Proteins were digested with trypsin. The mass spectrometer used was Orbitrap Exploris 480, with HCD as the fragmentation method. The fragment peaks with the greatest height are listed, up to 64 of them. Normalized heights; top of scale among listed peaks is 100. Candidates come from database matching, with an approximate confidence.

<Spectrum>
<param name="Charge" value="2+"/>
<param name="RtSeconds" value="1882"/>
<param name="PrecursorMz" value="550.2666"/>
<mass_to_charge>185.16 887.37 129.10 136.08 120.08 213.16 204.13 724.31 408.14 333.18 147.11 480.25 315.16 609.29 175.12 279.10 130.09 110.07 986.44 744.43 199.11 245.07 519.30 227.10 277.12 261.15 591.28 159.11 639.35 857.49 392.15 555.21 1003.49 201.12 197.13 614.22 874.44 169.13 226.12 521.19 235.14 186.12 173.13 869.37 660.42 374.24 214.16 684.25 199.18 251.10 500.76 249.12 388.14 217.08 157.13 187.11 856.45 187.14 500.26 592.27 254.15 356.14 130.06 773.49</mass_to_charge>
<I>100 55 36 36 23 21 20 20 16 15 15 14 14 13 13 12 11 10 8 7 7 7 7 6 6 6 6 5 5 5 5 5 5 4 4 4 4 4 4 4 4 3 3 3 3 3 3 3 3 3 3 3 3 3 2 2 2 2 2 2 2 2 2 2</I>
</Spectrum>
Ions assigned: y1 +K = 147.11; y2 +G = 204.13; y3 +E = 333.18; y4 +F = 480.25; y5 +E = 609.29; y6 +D = 724.31; y7 +Y = 887.37; y8 +V = 986.44; b2 +LV = 213.16; y1-H2O = 129.10; y1-NH3 = 130.09; y2-H2O = 186.12; y2-NH3 = 187.11; y3-H2O = 315.16; y5-H2O = 591.28; a2 = 185.16; int. DE-CO = 217.08; int. DE = 245.07; int. EF-CO = 249.12; int. YD-CO = 251.10; int. EF = 277.12; int. YD = 279.10; int. DEF = 392.15; int. YDE = 408.14; int. DEFE = 521.19; int. YDEF = 555.21; immonium F = 120.08; immonium Y = 136.08
Match: LVYDEFEGK
How sure: almost certain
Next best: none found
Modifications: none | Calculated monoisotopic mass: 1098.5233 Da | Precursor mass error: -4.3 ppm | Explained intensity: 76% | Neutral mass: 1098.519 Da